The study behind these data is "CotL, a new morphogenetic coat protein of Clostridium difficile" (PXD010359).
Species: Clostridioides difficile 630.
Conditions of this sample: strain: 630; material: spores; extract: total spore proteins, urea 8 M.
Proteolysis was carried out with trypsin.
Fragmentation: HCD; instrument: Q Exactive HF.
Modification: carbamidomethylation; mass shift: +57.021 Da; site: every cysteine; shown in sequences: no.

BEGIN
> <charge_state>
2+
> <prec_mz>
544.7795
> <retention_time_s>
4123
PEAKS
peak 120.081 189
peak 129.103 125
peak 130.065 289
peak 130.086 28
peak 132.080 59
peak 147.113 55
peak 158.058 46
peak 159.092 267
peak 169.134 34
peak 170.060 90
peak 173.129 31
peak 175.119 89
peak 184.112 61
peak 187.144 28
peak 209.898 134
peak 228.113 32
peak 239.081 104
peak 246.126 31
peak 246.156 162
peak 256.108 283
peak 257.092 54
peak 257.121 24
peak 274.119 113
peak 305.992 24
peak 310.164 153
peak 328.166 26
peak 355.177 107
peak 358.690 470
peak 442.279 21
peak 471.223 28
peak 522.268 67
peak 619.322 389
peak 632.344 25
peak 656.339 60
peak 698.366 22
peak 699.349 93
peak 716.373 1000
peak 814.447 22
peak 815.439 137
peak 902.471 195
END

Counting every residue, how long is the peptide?
9 residues long.

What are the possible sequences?
WSVPPFEAR - 0.99

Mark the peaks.
120.081 -> imm. F, 159.092 -> imm. W, 175.119 -> y1, 246.126 -> a2, 246.156 -> y2, 256.108 -> b2-H2O, 274.119 -> b2, 310.164 -> y5²⁺, 355.177 -> b3-H2O, 358.690 -> y6²⁺, 471.223 -> internal PPFE, 522.268 -> y4, 619.322 -> y5, 698.366 -> y6-H2O, 699.349 -> y6-NH3, 716.373 -> y6, 815.439 -> y7, 902.471 -> y8

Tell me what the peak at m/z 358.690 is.
The peak at m/z 358.690 comes from y6²⁺, that is, the last 6 residues (PPFEAR), charge 2+.

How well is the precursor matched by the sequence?
Theoretical m/z = 544.7798, thus error = -0.6 ppm.

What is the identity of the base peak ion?
At m/z 716.373 the ion is y6, which denotes the last 6 residues (PPFEAR), charge 1+.